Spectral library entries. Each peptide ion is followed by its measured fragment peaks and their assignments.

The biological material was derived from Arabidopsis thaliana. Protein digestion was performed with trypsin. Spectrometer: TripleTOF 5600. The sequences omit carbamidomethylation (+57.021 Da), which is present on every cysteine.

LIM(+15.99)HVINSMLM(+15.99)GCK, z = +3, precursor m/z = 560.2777
110.070 15 imm. H
129.102 25 y1-H2O
130.074 22
147.112 22 y1
178.060 15
191.088 15
199.179 65 a2
221.105 40
228.132 22 internal IN
249.127 22
285.105 22
292.193 22
307.135 50
320.173 17
364.164 62 y3
374.203 22
384.161 45
447.202 52 y4-CH4SO
463.253 22
483.282 32
484.108 32
497.256 30 internal IM(+15.99)HV
511.195 100 y4
511.268 48 b4
546.335 22 b5-CH4SO
610.337 75 b5
611.298 30
616.354 22
624.289 87 y5
691.332 32
723.421 32 b6
726.828 25 y12++
746.862 25
748.355 17
811.405 15
842.351 31 y7
875.375 15
892.404 45 y8-CH4SO
906.487 30 b8-H2O
909.478 15
924.492 15 b8
942.434 15
956.408 47 y8
967.372 15
989.513 15
1005.470 15
1052.474 17 y9-NH3
1104.545 19 y10-CH4SO
1242.637 7
1298.755 7
1305.625 7 y11
1487.477 8
Assignment confidence: 98%